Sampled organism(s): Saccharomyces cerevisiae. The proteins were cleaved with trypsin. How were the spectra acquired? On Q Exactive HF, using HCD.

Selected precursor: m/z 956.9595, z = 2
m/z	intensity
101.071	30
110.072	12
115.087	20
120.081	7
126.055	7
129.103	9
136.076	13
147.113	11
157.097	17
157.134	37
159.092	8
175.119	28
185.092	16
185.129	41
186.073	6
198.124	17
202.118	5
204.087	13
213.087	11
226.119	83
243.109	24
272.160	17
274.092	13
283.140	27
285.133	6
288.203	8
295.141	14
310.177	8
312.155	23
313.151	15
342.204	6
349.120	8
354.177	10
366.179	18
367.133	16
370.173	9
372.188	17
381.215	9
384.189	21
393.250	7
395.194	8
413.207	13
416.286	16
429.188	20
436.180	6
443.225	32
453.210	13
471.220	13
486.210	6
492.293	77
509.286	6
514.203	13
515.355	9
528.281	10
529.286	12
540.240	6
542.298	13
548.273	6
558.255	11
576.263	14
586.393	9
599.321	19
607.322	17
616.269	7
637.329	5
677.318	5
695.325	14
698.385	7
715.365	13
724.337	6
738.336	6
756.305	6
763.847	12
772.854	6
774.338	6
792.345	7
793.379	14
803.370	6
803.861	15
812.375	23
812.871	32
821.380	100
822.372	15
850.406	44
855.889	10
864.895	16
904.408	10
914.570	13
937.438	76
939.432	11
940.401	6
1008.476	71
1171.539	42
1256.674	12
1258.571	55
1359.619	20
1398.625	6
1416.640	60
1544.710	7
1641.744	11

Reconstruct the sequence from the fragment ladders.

A neutral mass of 1911.904 Da follows from the precursor at m/z 956.9595 with charge 2+.

y series read C-terminus first; origin at water plus a proton (19.018):
y1 175.119: +156.101 = R
y2 288.203: +113.084 = L/I
y4 492.293: +204.090 = a mass that would fit F + G
y5 607.322: +115.029 = D
y7 793.379: +186.057 = a mass that would fit A + D, or E + G
y8 850.406: +57.027 = G
y9 937.438: +87.032 = S
y10 1008.476: +71.038 = A
y11 1171.539: +163.063 = Y
y12 1258.571: +87.032 = S
y13 1359.619: +101.048 = T
y14 1416.640: +57.021 = G
y15 1544.710: +128.070 = Q
y16 1641.744: +97.034 = P
Last y ion to whole peptide (MH+): 271.17 = a gap, left open

b series, N-terminal end first, starting from the mass of a proton (1.007):
b2 185.129: +184.122 = a mass that would fit A + L/I
b3 272.160: +87.031 = S

These steps get as far as [gap 184.122]SPQGTSYASG[gap 186.057]D[gap 204.090]LR, leaving the gaps open. Leu and Ile weigh the same, so both are written L.

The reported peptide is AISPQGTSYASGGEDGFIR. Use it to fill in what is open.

- AI: calculated 184.121, observed 184.122
- GE: calculated 186.064, observed 186.057
- GF: calculated 204.090, observed 204.090
Total: 1911.896 Da calculated, 1911.904 Da from the precursor.

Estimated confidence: 0.99
Ion assignments: imm Q at 101.071 | imm F at 120.081 | imm Y at 136.076 | int SP-28 at 157.097 | a2 at 157.134 | y1 at 175.119 | int SP at 185.092 | b2 at 185.129 | int PQ-28 at 198.124 | int PQ at 226.119 | b3 at 272.160 | int PQG at 283.140 | y2 at 288.203 | int SPQ-18 at 295.141 | int SPQ at 313.151 | int SPQG at 370.173 | int PQGT at 384.189 | int PQGTS at 471.220 | y4 at 492.293 | y5 at 607.322 | b7-18 at 637.329 | y15-18(2+) at 763.847 | y15(2+) at 772.854 | y7 at 793.379 | y16-18(2+) at 812.375 | y16-17(2+) at 812.871 | y16(2+) at 821.380 | y8 at 850.406 | y17-18(2+) at 855.889 | y17(2+) at 864.895 | y9 at 937.438 | y10 at 1008.476 | y11 at 1171.539 | y12 at 1258.571 | y13 at 1359.619 | y14-18 at 1398.625 | y14 at 1416.640 | y15 at 1544.710 | y16 at 1641.744